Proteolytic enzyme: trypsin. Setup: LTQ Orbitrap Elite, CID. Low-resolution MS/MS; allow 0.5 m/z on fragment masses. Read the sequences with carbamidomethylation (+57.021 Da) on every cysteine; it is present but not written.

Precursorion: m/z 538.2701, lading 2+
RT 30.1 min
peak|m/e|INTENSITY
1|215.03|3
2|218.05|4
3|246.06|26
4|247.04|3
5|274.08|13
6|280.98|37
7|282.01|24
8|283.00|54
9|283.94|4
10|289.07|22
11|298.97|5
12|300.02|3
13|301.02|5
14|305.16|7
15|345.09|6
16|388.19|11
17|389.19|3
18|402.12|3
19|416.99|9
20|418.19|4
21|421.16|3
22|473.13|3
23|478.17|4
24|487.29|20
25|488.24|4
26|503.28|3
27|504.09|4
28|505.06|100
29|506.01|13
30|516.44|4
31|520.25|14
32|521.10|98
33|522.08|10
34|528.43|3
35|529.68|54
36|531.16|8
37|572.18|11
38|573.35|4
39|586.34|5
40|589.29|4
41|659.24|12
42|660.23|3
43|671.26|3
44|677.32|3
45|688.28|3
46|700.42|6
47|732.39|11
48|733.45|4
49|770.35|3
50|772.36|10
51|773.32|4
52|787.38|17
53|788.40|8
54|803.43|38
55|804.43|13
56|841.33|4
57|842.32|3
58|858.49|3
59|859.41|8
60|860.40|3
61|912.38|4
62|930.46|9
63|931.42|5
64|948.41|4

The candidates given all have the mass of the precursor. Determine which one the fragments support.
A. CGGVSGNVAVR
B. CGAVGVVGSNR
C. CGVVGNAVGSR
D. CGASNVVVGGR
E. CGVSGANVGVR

D, CGASNVVVGGR.

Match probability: 0.99
Peak assignments:
| m/z | ion |
|---|---|
| 218.05 | b_2 |
| 289.07 | b_3 or y_3 |
| 388.19 | y_4 |
| 389.19 | y_4 isotope |
| 473.13 | b_5-NH3 |
| 487.29 | y_5 |
| 488.24 | y_5 isotope |
| 572.18 | b_6-NH3 |
| 573.35 | b_6-NH3 isotope |
| 586.34 | y_6 |
| 589.29 | b_6 |
| 671.26 | b_7-NH3 |
| 688.28 | b_7 |
| 700.42 | y_7 |
| 787.38 | y_8 or b_8 |
| 858.49 | y_9 |